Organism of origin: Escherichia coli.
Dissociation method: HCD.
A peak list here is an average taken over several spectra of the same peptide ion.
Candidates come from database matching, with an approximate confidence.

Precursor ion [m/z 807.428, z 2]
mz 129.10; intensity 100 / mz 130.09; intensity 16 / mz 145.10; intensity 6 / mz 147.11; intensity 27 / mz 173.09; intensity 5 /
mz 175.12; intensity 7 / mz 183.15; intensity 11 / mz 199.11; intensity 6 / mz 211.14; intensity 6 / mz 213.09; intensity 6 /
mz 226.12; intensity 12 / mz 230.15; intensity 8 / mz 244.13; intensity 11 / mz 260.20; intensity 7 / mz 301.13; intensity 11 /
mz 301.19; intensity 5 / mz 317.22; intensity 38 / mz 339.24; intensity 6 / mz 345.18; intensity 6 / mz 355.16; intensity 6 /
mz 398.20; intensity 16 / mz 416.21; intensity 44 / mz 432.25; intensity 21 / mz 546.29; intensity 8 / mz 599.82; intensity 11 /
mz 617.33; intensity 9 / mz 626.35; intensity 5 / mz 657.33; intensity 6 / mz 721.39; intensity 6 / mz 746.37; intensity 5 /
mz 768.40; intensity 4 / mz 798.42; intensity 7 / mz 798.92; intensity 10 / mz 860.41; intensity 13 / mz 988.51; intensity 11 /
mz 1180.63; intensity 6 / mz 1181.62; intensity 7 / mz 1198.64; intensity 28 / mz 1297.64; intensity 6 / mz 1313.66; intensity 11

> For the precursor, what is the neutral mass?
1612.841 Da, obtained as 2 × (m/z − 1.00728).

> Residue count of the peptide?
Its length is 15 residues.

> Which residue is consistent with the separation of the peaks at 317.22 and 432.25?
For a gap of 115.03, the match is asparagine (N) with deamidation, with residue mass 115.03.

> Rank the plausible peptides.
1. ATKDPIKNEANN[Deamidated]GLK (almost certain, 99%)

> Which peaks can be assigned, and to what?
129.10 y1-H2O+ | 416.21 b4+ | 317.22 y3+ | 1198.64 y11+ | 147.11 y1+ | 432.25 y4+ | 130.09 y1-NH3+ | 398.20 b4-H2O+ | 860.41 y8+ | 183.15 internal-PI-CO | 599.82 y11++ | 244.13 internal-KD | 1313.66 y12+ | 988.51 y9+ | 798.92 precursor-NH3++ | 617.33 y6+ | 230.15 internal-TK | 546.29 y5+ | 798.42 precursor-H2O++ | 260.20 y2+ | 1181.62 y11-NH3+ | 339.24 internal-PIK | 657.33 y12++ | 1297.64 b12+ | 345.18 internal-TKD | 721.39 y13++ | 213.09 internal-DP | 1180.63 y11-H2O+ | 145.10 a2+ | 211.14 internal-PI | 173.09 b2+ | 301.19 b3+ | 626.35 b6+ | 746.37 y7+

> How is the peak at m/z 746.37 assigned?
m/z 746.37 is y7+: the last 7 residues (EANNGLK), charge 1+.

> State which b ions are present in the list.
b2, b3, b4, b6 and b12.

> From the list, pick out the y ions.
y1, y2, y3, y4, y5, y6, y7, y8, y9, y11, y12 and y13.